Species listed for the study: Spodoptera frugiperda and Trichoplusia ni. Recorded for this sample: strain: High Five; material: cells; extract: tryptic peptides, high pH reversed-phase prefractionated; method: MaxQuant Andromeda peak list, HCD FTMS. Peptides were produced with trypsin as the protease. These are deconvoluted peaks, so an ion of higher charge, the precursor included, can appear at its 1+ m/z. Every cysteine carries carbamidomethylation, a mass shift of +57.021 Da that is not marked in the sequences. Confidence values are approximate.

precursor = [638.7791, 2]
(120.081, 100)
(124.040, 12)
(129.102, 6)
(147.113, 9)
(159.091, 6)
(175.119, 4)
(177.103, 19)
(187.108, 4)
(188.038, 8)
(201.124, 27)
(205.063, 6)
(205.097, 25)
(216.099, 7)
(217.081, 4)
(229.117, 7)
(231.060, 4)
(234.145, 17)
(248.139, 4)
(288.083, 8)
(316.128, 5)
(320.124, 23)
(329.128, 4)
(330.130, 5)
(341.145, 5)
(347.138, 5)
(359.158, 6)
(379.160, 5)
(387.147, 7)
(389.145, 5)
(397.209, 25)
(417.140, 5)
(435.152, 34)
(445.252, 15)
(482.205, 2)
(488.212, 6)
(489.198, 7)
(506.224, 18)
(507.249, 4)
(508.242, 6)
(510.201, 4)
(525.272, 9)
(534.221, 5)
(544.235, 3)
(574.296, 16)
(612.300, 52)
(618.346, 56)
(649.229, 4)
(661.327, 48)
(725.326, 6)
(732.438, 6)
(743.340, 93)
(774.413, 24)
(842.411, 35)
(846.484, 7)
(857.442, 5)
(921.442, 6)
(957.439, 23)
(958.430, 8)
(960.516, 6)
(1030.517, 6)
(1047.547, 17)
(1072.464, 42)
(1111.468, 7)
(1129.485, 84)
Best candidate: FGDDVMSQYSK
Reliability: confident, 99%
Not ruled out: none
Monoisotopic mass: 1275.5442 Da
Intensity explained: 66%
Backbone bonds with an ion: 10 of 10
Protein match: Exportin-2 (LOC113494292, A0A7E5VJ98)
Location: 759-769
Order not shown by the fragments: none
Marked peaks: 147.113 y1, 234.145 y2, 397.209 y3, 525.272 y4, 612.300 y5, 743.340 y6, 842.411 y7, 957.439 y8, 1072.464 y9, 1129.485 y10, 205.097 b2, 320.124 b3, 435.152 b4, 534.221 b5, 129.102 y1-H2O, 508.242 y4-NH3, 725.326 y6-H2O, 1111.468 y10-H2O, 417.140 b4-H2O, 177.103 a2, 506.224 a5, 216.099 internal SQ, 231.060 internal DD, 288.083 internal GDD, 329.128 internal MSQ-H2O, 330.130 internal DDV, 347.138 internal MSQ, 379.160 internal SQY, 510.201 internal MSQY, 120.081 immonium F